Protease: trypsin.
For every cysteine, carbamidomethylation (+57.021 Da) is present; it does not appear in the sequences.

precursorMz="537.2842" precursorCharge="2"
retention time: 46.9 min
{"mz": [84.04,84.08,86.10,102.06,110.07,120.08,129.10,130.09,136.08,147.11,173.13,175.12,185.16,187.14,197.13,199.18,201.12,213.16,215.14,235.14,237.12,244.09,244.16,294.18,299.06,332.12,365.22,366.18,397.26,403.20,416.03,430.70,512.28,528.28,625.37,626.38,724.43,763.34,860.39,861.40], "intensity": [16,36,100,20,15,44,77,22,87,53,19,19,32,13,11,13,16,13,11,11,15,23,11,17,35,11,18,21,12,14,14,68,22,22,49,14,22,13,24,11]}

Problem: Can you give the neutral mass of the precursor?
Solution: The neutral mass is 1072.554 Da, from (m/z − 1.00728) × 2.

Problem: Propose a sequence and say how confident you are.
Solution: EGYVLDHIK (confident)

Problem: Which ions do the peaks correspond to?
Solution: 86.10 immonium L/I, 136.08 immonium Y, 129.10 y1-H2O, 147.11 y1, 625.37 y5, 84.08 immonium K-NH3, 185.16 int. VL-CO, 528.28 precursor-H2O^2, 130.09 y1-NH3, 512.28 y4, 724.43 y6, 366.18 int. LDH, 102.06 a1, 84.04 immonium E-H2O, 110.07 immonium H, 213.16 int. VL, 397.26 y3, 332.12 b3-H2O

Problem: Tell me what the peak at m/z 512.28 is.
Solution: m/z 512.28, ion y4, the last 4 residues (DHIK), charge 1+.

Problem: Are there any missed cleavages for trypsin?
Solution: No, none.

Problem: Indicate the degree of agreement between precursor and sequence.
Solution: Theoretical m/z 537.2849; mass error -1.4 ppm.

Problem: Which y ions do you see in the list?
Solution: y1, y3, y4, y5 and y6.